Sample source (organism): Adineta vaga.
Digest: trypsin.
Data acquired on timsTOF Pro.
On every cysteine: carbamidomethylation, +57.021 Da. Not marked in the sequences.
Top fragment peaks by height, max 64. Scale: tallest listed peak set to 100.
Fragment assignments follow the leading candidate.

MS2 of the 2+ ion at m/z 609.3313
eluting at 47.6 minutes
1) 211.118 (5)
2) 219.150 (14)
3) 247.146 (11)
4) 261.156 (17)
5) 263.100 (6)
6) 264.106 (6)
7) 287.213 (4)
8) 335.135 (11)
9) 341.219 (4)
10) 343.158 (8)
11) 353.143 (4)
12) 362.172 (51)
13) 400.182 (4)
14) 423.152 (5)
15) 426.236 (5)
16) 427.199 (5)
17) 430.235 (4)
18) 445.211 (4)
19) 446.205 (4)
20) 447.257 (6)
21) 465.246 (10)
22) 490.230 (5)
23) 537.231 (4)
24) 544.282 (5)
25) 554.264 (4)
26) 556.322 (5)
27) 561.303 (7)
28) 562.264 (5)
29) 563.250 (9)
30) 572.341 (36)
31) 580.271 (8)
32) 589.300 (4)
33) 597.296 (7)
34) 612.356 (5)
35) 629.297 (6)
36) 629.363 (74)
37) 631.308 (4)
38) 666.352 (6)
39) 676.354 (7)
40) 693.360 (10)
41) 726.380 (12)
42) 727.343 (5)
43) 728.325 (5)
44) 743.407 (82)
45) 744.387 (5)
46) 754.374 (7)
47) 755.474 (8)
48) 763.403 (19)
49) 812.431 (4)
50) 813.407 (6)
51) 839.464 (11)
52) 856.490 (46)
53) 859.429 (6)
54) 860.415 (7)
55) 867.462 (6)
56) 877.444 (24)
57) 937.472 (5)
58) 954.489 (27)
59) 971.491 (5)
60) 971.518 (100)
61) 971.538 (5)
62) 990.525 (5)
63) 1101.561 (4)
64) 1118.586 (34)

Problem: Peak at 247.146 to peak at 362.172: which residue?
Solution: A residue mass of 115.027, that of aspartate (D), matches the observed gap of 115.026.

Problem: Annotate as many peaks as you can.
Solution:
mz,ion
219.150,a(2)
247.146,b(2)
261.156,y(2)
362.172,b(3)
400.182,internal DLNG
426.236,internal PTIN
490.230,internal FDLN
561.303,a(5)
572.341,y(5)
589.300,b(5)
629.297,b(6)-NH3
629.363,y(6)
726.380,y(7)-NH3
743.407,y(7)
839.464,y(8)-NH3
856.490,y(8)
954.489,y(9)-NH3
971.518,y(9)
1101.561,y(10)-NH3
1118.586,y(10)

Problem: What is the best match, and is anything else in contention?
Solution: VFDLNGPTINK, 0.99

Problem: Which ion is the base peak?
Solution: m/z 971.518, ion y(9), the last 9 residues (DLNGPTINK), charge 1+.